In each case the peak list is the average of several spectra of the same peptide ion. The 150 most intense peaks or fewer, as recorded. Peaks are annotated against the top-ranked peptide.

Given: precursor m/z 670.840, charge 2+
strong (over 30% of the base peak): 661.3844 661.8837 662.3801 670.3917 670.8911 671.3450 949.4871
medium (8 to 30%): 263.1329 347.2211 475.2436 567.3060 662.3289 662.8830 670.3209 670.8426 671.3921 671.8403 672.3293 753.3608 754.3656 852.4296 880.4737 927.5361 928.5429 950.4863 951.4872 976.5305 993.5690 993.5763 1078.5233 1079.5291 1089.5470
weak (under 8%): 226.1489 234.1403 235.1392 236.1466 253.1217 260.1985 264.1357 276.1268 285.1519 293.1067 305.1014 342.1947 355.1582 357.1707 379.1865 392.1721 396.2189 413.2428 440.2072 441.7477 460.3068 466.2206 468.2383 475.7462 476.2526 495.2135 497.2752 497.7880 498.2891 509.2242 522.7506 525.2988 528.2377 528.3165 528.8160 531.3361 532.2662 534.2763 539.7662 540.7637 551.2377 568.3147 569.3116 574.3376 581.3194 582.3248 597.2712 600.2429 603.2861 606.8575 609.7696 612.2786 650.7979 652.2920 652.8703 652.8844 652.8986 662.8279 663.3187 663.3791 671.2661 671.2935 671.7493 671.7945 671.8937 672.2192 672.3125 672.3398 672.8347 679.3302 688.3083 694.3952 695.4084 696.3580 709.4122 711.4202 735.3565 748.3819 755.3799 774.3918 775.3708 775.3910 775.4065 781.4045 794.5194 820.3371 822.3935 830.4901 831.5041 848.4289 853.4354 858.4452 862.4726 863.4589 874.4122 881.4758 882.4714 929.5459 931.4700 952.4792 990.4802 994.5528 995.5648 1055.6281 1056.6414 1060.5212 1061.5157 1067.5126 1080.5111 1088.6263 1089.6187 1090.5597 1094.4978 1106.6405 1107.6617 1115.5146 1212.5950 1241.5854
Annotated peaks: y2+ (260.1985), y5+ (567.3060), y6+ (696.3580), y7+ (753.3608), y8+ (852.4296), y9+ (949.4871), y9++ (475.2436), y10+ (1078.5233), y10++ (539.7662), y11+ (1241.5854), b2+ (263.1329), b3+ (392.1721), y6-NH3+ (679.3302), y7-H2O+ (735.3565), y9-H2O+ (931.4700), y10-H2O+ (1060.5212), y11-H2O++ (612.2786), a2+ (235.1392), precursor-NH3++ (662.3289), internal PVGEG (440.2072), b2+ M+1 (264.1357), y9++ M+1 (475.7462), y9++ M+2 (476.2526), y5+ M+1 (568.3147), precursor-NH3++ M+1 (662.8279), precursor-NH3++ M+2 (663.3187), y7+ M+1 (754.3656), y7+ M+2 (755.3799), y8+ M+1 (853.4354), y9+ M+1 (950.4863), y9+ M+2 (951.4872), y9+ M+3 (952.4792), y10-H2O+ M+1 (1061.5157), y10+ M+1 (1079.5291)
Candidate: VYEPVGEGSYIK 0.99
Calculated mass: 1339.6660 Da | Cleavages seen: 8 of 11

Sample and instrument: Organism: Zea mays. Peptides were fragmented with CID.